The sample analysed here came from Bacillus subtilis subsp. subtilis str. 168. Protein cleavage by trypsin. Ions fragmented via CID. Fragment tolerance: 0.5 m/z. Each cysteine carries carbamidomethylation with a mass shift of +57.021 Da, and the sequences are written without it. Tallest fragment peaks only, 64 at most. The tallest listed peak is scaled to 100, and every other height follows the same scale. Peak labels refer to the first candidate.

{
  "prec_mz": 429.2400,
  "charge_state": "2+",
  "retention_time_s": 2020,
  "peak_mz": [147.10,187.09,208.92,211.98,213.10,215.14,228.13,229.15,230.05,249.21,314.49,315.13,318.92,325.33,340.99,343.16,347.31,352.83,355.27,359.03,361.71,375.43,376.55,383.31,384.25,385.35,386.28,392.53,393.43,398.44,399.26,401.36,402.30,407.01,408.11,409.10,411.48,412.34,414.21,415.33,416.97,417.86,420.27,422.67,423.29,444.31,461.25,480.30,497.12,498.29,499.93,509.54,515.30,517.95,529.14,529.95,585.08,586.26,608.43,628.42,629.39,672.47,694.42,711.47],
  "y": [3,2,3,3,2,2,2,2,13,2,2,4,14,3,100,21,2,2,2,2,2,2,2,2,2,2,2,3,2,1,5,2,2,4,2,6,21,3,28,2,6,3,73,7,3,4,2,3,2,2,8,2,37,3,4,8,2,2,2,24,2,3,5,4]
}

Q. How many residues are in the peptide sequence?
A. The peptide has 8 residues.

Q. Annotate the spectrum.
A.
147.10  y1
211.98  b2-18
228.13  y2-18
230.05  b2
315.13  a3
343.16  b3 or y3
414.21  y4
415.33  y4 iso1
420.27  precursor-18^2
444.31  b4
515.30  y5
628.42  y6
629.39  y6 iso1
694.42  b7-17
711.47  b7

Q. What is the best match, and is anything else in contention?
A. DNLTAPVK [98%]